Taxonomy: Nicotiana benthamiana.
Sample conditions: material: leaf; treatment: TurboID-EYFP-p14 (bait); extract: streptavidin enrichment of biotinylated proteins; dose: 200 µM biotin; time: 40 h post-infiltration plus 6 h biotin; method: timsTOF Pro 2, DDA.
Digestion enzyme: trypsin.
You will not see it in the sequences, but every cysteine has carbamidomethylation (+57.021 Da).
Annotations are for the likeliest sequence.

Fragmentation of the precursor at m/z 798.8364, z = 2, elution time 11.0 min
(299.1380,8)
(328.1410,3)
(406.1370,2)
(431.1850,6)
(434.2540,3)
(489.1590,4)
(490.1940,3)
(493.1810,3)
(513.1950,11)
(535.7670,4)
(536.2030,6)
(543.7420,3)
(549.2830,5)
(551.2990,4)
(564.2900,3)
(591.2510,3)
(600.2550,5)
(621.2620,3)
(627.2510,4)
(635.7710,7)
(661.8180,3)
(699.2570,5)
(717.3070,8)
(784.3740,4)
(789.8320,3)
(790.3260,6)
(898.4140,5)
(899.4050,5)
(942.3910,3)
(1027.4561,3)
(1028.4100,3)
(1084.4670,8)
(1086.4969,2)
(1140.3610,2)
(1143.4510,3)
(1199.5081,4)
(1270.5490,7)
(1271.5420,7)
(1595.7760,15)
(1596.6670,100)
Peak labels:
- parent, 1596.6670
- b4, 513.1950
- y12^2+, 717.3070
- a2, 299.1380
- y9, 1084.4670
- y11 iso1, 1271.5420
- y11^2+, 635.7710
- y11, 1270.5490
- parent-NH3^2+, 790.3260
- y7, 898.4140
- b6, 699.2570
- y10^2+, 600.2550
- y4, 549.2830
- y10, 1199.5081
- y11-NH3^2+, 627.2510
- y3, 434.2540
- y8, 1027.4561
- y10-H2O^2+, 591.2510
- parent-H2O^2+, 789.8320
Candidate peptides:
1. YYADGEDAYDMRK, probability 99%
Mods: none | Molecular formula: C69H97N17O25S | Monoisotopic mass: 1595.6562 Da | Matched intensity: 69% | Cleavages seen: 8 of 12 | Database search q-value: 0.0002 | Residues the ladder does not order: D7-Y9, M11-K13